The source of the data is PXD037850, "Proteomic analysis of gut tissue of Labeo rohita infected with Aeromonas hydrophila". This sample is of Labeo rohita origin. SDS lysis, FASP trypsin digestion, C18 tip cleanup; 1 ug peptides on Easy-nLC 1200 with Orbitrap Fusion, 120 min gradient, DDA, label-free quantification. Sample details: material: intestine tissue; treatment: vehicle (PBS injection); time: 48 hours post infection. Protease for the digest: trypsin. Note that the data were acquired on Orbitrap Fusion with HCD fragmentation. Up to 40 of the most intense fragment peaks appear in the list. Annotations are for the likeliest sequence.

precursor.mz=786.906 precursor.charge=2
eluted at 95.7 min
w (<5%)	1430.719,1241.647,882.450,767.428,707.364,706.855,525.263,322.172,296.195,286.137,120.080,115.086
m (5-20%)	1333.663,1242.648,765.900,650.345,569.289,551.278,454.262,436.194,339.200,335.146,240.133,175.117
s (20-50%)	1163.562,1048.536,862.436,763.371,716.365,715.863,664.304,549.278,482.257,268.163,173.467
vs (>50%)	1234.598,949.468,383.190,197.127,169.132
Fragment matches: 175.12 = y1, 335.15 = y2, 436.19 = y3, 549.28 = y4, 664.30 = y5, 763.37 = y6, 862.44 = y7, 949.47 = y8, 1048.54 = y9, 1163.56 = y10, 1234.60 = y11, 1333.66 = y12, 1430.72 = y13, 715.86 = y13 2+, 240.13 = b2, 339.20 = b3, 525.26 = b5, 706.86 = y13-H2O 2+, 115.09 = a1, 169.13 = int(PV-CO), 197.13 = int(PV), 268.16 = int(PVA), 286.14 = int(VAD), 383.19 = int(PVAD), 482.26 = int(PVADV), 569.29 = int(PVADVS), 716.37 = y13 2+ M+1
Best candidate: [Carbamyl]-VPVADVSVVDLTC[Carbamidomethyl]R (prob. 80%); else other (prob. 20%)